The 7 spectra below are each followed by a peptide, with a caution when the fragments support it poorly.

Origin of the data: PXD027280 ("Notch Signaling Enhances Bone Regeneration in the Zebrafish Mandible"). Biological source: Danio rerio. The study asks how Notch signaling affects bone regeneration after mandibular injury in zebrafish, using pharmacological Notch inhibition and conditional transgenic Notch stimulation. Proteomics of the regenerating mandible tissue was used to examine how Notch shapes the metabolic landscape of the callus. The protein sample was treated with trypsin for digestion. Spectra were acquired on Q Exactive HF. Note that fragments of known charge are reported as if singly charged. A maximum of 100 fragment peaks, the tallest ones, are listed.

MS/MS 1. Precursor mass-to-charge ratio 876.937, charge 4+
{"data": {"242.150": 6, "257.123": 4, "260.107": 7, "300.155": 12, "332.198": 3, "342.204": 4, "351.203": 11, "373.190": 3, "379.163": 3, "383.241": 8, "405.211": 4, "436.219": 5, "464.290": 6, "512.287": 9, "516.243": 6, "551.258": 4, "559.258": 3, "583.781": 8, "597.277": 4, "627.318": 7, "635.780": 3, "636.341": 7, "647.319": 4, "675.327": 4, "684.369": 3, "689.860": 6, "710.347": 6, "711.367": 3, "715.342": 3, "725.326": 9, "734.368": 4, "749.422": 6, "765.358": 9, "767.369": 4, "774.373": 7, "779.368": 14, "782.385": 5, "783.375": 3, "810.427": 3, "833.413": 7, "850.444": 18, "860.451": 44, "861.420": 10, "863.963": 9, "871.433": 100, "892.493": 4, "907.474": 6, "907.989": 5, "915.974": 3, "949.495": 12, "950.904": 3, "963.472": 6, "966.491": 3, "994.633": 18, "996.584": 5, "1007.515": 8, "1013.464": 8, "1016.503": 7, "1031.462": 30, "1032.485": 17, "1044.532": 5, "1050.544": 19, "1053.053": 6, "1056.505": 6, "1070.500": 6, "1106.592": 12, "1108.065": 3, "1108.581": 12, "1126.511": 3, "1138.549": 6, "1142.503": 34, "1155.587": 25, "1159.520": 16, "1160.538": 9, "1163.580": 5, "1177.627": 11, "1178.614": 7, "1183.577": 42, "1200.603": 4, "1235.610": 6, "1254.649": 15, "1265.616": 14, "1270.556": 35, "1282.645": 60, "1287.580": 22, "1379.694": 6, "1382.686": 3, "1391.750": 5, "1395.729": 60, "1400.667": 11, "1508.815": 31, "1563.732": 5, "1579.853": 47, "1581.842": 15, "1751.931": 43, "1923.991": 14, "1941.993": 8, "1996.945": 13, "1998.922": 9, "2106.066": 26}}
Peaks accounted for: {"871.433": "y7", "1395.729": "b12", "1282.645": "b11", "1579.853": "b14", "1183.577": "b10", "1270.556": "y10-NH3", "1142.503": "y9-NH3", "1508.815": "b13", "1031.462": "y8", "1155.587": "a10", "1287.580": "y10", "1159.520": "y9", "1254.649": "a11", "1265.616": "b11-NH3", "1923.991": "b17-H2O", "1996.945": "y16", "300.155": "int. LGE", "1400.667": "y11", "863.963": "b15^2+", "725.326": "int. PFDEHV", "512.287": "y4", "583.781": "b10-NH3^2+", "383.241": "y3", "1941.993": "b17", "1013.464": "b8", "774.373": "y6", "627.318": "y5", "907.474": "b16^2+", "689.860": "b12-NH3^2+", "1070.500": "b9", "242.150": "int. LQ", "1053.053": "b18^2+", "1563.732": "y12", "436.219": "y7^2+", "1044.532": "b18-NH3^2+", "405.211": "int. QYL", "257.123": "int. QQ", "635.780": "y10-NH3^2+", "379.163": "int. SQY", "332.198": "int. IAF"}
What it could be:
  DLGEEHFK[+57.0215]GLVLIAFSQYLQQC[+57.0215]PFDEHVK: outside chance
  [+57.0215]-DLGEEHFKGLVLIAFSQYLQQC[+57.0215]PFDEHVK: outside chance
  DLGEEH[+57.0215]FKGLVLIAFSQYLQQC[+57.0215]PFDEHVK: outside chance
  D[+57.0215]LGEEHFKGLVLIAFSQYLQQC[+57.0215]PFDEHVK: outside chance
These differ only in where the modification sits.
Measured neutral mass: 3503.719 Da

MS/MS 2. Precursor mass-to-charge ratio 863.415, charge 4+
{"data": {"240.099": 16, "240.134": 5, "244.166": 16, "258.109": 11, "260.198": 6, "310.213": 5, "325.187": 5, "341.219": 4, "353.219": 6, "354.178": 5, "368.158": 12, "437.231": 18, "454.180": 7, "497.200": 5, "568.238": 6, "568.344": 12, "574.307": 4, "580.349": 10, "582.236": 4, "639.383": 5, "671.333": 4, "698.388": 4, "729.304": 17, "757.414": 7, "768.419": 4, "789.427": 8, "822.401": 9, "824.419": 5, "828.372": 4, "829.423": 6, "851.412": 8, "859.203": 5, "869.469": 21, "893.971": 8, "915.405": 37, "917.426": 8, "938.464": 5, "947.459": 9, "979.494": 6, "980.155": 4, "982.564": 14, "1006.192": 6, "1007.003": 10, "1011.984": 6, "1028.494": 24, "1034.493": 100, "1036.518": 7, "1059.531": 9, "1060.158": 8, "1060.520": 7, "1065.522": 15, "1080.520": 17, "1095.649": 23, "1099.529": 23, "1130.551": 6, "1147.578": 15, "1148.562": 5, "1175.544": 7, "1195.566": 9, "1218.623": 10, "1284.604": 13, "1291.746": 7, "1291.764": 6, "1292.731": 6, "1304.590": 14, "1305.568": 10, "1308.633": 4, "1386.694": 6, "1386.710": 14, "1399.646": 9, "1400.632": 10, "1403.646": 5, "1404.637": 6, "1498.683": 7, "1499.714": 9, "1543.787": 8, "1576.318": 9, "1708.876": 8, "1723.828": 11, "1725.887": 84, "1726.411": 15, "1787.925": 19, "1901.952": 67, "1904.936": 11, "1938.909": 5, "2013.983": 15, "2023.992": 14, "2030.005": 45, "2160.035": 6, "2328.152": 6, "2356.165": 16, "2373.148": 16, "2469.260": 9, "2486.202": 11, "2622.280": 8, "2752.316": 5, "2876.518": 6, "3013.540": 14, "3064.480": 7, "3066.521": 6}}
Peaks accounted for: {"1901.952": "y16", "2030.005": "y17", "2373.148": "y20", "240.099": "b2-H2O", "1304.590": "b11-H2O", "368.158": "b3-H2O", "2486.202": "y21", "258.109": "b2", "1007.003": "y17-NH3^2+", "1305.568": "b11-NH3", "893.971": "y15^2+", "789.427": "y7", "1175.544": "b10-H2O", "1060.520": "b9-H2O", "829.423": "y21^3+", "979.494": "y25^3+", "260.198": "y2", "568.238": "b5-H2O", "1404.637": "b12-NH3", "2752.316": "y23", "497.200": "b4-H2O", "1403.646": "b12-H2O", "828.372": "b7"}
What it could be:
  EQQEAIEHIDEVQN[+0.9840]EIDRLNEQASEEILK: uncertain
  EQQEAIEHIDEVQNEIDRLN[+0.9840]EQASEEILK: outside chance
  EQQEAIEHIDEVQ[+0.9840]NEIDRLNEQASEEILK: outside chance
  EQQEAIEHIDEVQNEIDRLNEQ[+0.9840]ASEEILK: outside chance
These differ only in where the modification sits.
Measured neutral mass: 3449.631 Da

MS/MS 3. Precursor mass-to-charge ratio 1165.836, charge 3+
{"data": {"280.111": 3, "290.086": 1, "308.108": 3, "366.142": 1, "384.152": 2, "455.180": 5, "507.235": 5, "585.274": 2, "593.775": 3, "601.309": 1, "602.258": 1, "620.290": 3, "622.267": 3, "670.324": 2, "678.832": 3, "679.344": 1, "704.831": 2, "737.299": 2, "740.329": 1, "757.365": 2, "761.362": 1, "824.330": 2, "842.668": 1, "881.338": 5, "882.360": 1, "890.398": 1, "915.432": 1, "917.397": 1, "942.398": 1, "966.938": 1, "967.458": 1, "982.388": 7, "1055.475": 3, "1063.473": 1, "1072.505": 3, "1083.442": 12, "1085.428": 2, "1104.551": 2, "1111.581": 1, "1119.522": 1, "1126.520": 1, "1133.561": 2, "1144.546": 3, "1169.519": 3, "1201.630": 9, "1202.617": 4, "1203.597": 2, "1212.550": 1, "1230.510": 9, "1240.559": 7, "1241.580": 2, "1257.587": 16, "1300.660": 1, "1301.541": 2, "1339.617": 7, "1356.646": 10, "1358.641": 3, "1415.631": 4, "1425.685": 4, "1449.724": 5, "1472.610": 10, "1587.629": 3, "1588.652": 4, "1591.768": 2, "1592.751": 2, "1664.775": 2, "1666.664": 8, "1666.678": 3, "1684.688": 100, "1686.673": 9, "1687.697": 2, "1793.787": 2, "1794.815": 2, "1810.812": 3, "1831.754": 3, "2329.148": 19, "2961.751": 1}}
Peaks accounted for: {"1684.688": "y16", "1257.587": "b12", "1083.442": "y10", "1472.610": "y14", "1356.646": "b13", "1230.510": "y11", "982.388": "y9", "1339.617": "b13-NH3", "1240.559": "b12-NH3", "881.338": "y8", "507.235": "y4", "1810.812": "b16", "1666.678": "y16-H2O", "1831.754": "y17", "622.267": "y5", "1587.629": "y15", "280.111": "int. C[+57.0215]F-CO", "678.832": "b13^2+", "1072.505": "b10", "1169.519": "b11-NH3", "308.108": "int. C[+57.0215]F", "1055.475": "b10-NH3", "593.775": "b11^2+", "620.290": "b12-H2O^2+", "737.299": "y6", "1301.541": "y12", "1793.787": "b16-NH3", "824.330": "y7", "757.365": "b7", "585.274": "b11-NH3^2+", "670.324": "b13-NH3^2+", "384.152": "int. PN[+0.9840]GN", "602.258": "int. PN[+0.9840]GNAF", "942.398": "b9-NH3", "740.329": "b7-NH3"}
What it could be:
  QSFTGHVSDINAVC[+57.0215]FFPN[+0.9840]GNAFTTGSDDATC[+57.0215]R via the M+1 peak: probable
Measured neutral mass: 3494.486 Da (M+1 peak) | Residues whose order the peaks leave open: Q1-V7, S8-I10, C14-F15, G19-N20, A29-R32

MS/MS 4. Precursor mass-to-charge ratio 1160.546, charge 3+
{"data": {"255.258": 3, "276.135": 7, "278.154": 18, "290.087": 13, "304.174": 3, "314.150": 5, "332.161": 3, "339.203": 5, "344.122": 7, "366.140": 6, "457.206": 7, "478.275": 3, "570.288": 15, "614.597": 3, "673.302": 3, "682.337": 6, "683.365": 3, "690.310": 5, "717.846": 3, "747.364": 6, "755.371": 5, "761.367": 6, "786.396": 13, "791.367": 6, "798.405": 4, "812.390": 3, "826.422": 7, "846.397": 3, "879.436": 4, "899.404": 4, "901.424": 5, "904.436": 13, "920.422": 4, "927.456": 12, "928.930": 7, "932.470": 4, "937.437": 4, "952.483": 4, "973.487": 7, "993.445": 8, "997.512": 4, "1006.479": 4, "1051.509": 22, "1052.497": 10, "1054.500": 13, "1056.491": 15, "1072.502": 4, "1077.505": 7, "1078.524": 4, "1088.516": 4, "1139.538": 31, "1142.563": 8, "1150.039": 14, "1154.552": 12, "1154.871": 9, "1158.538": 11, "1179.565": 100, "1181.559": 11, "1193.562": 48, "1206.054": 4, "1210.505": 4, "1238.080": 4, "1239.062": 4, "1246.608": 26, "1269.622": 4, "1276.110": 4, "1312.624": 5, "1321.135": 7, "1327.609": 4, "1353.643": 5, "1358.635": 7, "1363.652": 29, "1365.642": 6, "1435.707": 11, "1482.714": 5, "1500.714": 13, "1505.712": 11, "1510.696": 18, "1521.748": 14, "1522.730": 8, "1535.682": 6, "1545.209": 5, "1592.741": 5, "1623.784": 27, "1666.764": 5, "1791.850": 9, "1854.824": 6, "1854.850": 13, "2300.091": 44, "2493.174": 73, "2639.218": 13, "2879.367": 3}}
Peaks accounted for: {"1179.565": "b9", "1193.562": "y10", "1363.652": "b11", "1623.784": "b13", "1051.509": "b8", "1510.696": "b12", "278.154": "y2", "1056.491": "y9", "1150.039": "y21^2+", "1521.748": "y14", "904.436": "b7", "1500.714": "b26^2+", "927.456": "y8", "826.422": "y7", "1077.505": "b19-H2O^2+", "276.135": "int. FQ", "1535.682": "b27-NH3^2+", "1854.824": "y17", "761.367": "y14^2+", "682.337": "b11^2+", "690.310": "b5", "1482.714": "a12", "755.371": "y6", "314.150": "int. PSF-H2O", "1353.643": "b24-NH3^2+", "1276.110": "b22^2+", "899.404": "y16^2+", "717.846": "y13^2+", "332.161": "int. PSF", "304.174": "b2", "812.390": "b13^2+", "478.275": "y4"}
What it could be:
  FRC[+57.0215]PETLFQPSFIGM[+15.9949]ESAGIHETAYNSIMK via the M+2 peak: secure
Measured neutral mass: 3478.616 Da (M+2 peak) | Residues whose order the peaks leave open: F1-R2, C3-E5, T6-L7, P10-S11, M15-E16, A18-I20, Y25-N26, S27-I28, M29-K30

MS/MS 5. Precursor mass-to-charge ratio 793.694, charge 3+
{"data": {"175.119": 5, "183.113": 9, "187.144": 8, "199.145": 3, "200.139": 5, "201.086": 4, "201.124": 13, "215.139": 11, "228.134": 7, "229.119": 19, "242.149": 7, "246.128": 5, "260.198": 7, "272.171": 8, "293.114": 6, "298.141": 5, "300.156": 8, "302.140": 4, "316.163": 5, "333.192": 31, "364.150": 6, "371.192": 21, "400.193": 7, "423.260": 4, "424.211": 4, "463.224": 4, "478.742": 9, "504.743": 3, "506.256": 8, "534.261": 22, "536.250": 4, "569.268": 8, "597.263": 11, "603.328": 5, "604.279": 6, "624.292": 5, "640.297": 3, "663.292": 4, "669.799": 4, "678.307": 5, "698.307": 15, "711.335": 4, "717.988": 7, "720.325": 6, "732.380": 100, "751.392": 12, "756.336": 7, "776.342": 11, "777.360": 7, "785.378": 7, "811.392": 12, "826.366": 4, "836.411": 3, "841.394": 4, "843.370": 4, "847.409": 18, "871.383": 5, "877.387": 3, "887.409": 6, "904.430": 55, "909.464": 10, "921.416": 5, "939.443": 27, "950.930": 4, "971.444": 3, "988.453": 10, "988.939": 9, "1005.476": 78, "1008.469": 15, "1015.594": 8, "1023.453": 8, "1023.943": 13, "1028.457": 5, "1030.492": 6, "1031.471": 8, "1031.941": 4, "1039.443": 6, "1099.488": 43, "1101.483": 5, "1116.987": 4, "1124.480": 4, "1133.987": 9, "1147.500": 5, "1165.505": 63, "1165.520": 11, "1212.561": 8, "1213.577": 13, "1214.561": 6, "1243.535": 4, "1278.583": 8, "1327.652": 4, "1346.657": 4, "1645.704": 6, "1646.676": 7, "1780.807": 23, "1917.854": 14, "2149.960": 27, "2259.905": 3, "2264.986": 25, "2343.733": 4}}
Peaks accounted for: {"732.380": "y6", "1005.476": "y9", "1165.505": "y10", "904.430": "y8", "1099.488": "b10", "333.192": "y2", "939.443": "b9", "1780.807": "y15", "229.119": "b2", "847.409": "y7", "698.307": "b7", "1917.854": "y16", "201.124": "a2", "811.392": "b8", "215.139": "int. TL", "597.263": "b6", "988.453": "y9-NH3", "569.268": "a6", "1212.561": "b11", "1031.471": "y18^2+", "1278.583": "y11", "187.144": "int. TL-CO", "400.193": "int. GRGE", "242.149": "int. LQ", "1645.704": "b15", "887.409": "y8-NH3", "316.163": "y2-NH3", "298.141": "b3-H2O", "921.416": "b17-NH3^2+", "1147.500": "y10-H2O", "950.930": "y16-NH3^2+", "424.211": "y7^2+"}
What it could be:
  IDSSGHTLQC[+57.0215]LC[+57.0215]TGN[+0.9840]GRGEWK via the M+2 peak: favoured
Measured neutral mass: 2378.060 Da (M+2 peak)

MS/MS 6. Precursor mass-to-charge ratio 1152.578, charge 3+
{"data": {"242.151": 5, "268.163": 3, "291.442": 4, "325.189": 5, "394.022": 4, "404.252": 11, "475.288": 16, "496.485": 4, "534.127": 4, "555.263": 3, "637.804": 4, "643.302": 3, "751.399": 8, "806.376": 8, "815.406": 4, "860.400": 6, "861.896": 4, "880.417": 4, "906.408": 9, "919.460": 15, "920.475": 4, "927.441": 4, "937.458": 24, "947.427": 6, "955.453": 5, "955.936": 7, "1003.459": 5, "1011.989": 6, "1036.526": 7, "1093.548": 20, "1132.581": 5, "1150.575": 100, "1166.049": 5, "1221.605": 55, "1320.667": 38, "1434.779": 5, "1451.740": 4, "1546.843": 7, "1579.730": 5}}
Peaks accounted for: {"1150.575": "y12", "1221.605": "y13", "1320.667": "y14", "937.458": "y9", "1093.548": "y11", "475.288": "y5", "919.460": "b7", "404.252": "y4", "806.376": "b6", "751.399": "y7", "1036.526": "y10", "1546.843": "y16", "1011.989": "b18^2+", "242.151": "int. AGI", "1579.730": "b14", "1132.581": "y12-H2O", "1003.459": "b18-NH3^2+", "955.453": "b17^2+"}
What it could be:
  DFIK[+57.0215]NMITGTSQADC[+57.0215]AVLIVAGGVGEFEAGISK: outside chance
  DFIKNM[+57.0215]ITGTSQADC[+57.0215]AVLIVAGGVGEFEAGISK: outside chance
These differ only in where the modification sits.
Measured neutral mass: 3454.712 Da

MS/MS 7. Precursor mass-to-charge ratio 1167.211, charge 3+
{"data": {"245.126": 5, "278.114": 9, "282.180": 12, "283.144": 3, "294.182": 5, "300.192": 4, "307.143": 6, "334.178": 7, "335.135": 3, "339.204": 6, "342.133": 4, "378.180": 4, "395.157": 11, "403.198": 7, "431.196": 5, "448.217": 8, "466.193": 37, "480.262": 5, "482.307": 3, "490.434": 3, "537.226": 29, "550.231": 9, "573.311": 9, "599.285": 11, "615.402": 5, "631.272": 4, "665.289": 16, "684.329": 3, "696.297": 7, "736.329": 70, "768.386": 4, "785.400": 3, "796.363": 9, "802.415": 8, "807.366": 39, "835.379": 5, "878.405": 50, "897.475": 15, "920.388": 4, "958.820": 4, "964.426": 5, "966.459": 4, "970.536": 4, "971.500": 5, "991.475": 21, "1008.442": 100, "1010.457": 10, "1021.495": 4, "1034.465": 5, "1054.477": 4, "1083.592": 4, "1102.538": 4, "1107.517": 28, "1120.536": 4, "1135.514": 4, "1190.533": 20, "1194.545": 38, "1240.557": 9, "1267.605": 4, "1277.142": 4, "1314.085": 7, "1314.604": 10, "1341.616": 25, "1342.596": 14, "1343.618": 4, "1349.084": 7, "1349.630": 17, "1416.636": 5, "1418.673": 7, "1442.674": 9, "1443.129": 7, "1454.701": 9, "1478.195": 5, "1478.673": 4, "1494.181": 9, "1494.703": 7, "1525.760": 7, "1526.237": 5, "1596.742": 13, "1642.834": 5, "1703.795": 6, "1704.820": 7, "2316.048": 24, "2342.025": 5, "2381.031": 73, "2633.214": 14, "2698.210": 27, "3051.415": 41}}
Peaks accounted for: {"2381.031": "y21", "2698.210": "y24", "1349.630": "y24^2+", "599.285": "b6-NH3", "1442.674": "y26^2+", "1240.557": "y22^2+", "448.217": "b4", "802.415": "b8", "1314.085": "y23^2+", "334.178": "b3", "1416.636": "y12", "294.182": "y2", "480.262": "y3", "1642.834": "b16-NH3", "1478.195": "y27^2+", "431.196": "b4-NH3", "1102.538": "b11-NH3", "684.329": "y5"}
What it could be:
  IGYNPASVAFVPISGWHGDN[+0.9840]MLEASSNM[+15.9949]GWFK: uncertain
  IGYNPASVAFVPISGWHGDN[+0.9840]M[+15.9949]LEASSNMGWFK: outside chance
  IGYNPASVAFVPISGWHGDNMLEASSN[+0.9840]M[+15.9949]GWFK: outside chance
These differ only in where the modification sits.
Measured neutral mass: 3498.611 Da